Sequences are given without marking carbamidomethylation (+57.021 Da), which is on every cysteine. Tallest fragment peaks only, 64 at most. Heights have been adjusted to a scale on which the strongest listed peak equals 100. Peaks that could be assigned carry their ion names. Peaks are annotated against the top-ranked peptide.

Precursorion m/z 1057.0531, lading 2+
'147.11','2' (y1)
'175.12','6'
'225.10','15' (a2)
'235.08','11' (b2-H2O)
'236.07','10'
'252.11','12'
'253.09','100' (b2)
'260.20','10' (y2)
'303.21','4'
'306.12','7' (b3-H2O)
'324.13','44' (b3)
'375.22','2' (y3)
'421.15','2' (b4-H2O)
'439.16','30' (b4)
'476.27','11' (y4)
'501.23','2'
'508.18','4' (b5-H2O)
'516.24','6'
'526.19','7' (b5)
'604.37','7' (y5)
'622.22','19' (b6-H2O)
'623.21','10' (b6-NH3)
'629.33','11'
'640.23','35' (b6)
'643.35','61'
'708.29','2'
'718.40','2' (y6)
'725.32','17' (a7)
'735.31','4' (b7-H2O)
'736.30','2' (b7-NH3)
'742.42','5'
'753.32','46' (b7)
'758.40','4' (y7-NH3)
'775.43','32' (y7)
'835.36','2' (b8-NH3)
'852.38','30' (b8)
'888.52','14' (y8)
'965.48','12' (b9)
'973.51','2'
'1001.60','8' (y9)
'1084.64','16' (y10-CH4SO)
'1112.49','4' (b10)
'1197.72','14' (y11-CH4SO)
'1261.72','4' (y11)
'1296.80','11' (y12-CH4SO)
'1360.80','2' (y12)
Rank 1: DHADSNIVIM[Oxidation]LIGNKTDLK
ID confidence: 99%
Modified residues: oxidation on M10
Theoretical neutral mass: 2112.0885 Da
Mass error: +1.5 ppm
Intensity explained: 82%
Backbone bonds with an ion: 17 of 18
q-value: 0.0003
Precursor neutral mass: 2112.092 Da

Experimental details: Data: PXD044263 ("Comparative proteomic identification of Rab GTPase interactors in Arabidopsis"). The sample derives from Arabidopsis thaliana. Sample conditions: strain: Col-0; material: roots; treatment: naphthyl acetic acid; dose: 5 µM; time: 3 days after treatment (17 days growth); medium: 0.3x Murashige and Skoog, 1% sucrose, liquid; extract: anti-GFP co-immunoprecipitation of crosslinked microsomes. Cleavage enzyme: trypsin. The peptides were measured on Q Exactive.